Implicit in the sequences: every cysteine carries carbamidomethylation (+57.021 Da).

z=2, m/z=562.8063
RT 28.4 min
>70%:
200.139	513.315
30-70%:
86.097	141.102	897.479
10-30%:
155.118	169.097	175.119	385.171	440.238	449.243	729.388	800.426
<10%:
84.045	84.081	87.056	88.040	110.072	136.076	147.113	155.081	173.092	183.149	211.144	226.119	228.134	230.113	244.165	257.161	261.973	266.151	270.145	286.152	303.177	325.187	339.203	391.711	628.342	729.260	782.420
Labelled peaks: 175.119: y1 +R, 303.177: y2 +Q, 513.315: y4 +PI, 628.342: y5 +D, 729.388: y6 +T, 800.426: y7 +A, 897.479: y8 +P, 449.243: y8^2, 228.134: b2 +NL, 325.187: b3 +P, 286.152: y2-17, 782.420: y7-18, 391.711: y7-18^2, 440.238: y8-18^2, 87.056: a1, 200.139: a2, 141.102: internal PA-28, 155.081: internal AT-18, 169.097: internal PA, 173.092: internal AT, 183.149: internal LP-28, 211.144: internal LP, 270.145: internal PAT, 339.203: internal PIQ, 385.171: internal PATD, 84.045: immonium Q-17, 86.097: immonium L/I, 88.040: immonium D
What it could be:
  NLPATDPIQR, very strong
Elemental formula: C48H81N15O16
Calculated monoisotopic mass: 1123.5986 Da
Precursor mass error: -0.5 ppm
Bonds covered: 7 of 9
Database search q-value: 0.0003
Order not shown by the fragments: N1-L2, P7-I8

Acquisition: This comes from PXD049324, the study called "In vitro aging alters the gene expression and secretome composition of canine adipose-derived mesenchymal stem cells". The sample is from Canis lupus familiaris. Conditions of this sample: strain: adipose-derived mesenchymal stem cells; material: secretome (conditioned culture medium); health: healthy donor; medium: serum-free DMEM low glucose, 48 h; extract: TCA/deoxycholate protein precipitation, trypsin digest. Digestion enzyme: trypsin. Data were collected on Q Exactive Plus.